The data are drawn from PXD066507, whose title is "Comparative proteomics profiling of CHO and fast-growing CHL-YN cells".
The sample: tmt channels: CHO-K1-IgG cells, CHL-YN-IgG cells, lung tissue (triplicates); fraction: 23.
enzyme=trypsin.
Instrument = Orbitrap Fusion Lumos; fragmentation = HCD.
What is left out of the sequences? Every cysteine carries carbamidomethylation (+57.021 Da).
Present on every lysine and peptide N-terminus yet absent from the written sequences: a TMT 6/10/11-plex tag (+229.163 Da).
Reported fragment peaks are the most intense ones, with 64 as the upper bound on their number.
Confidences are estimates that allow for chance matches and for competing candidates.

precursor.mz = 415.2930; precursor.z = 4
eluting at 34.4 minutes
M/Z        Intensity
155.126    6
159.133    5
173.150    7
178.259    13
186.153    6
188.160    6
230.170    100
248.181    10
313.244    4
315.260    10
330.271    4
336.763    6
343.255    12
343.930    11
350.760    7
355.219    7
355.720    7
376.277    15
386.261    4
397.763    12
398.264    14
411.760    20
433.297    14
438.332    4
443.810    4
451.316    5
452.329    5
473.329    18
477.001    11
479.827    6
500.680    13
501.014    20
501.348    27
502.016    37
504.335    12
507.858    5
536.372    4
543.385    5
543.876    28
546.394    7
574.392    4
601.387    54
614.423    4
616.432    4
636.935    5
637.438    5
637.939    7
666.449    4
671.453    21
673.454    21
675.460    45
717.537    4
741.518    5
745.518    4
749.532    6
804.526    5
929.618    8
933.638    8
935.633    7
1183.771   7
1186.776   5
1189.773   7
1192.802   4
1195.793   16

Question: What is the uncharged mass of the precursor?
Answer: 1657.143 Da = 4 × (m/z − 1.00728).

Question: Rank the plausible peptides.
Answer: LKKPAGK
Assignment confidence: very high, 99%

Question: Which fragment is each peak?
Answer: 376.277 [y1+]; 433.297 [y2+]; 504.335 [y3+]; 601.387 [y4+]; 479.827 [y5++]; 343.255 [b1+]; 350.760 [b2++]; 315.260 [a1+]; 230.170 [whole tag]

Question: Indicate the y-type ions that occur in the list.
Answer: y1, y2, y3, y4 and y5.

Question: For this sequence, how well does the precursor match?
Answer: We calculate m/z 415.2929, so the error is +0.2 ppm.

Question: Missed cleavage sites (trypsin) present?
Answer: 1 in total, after K2.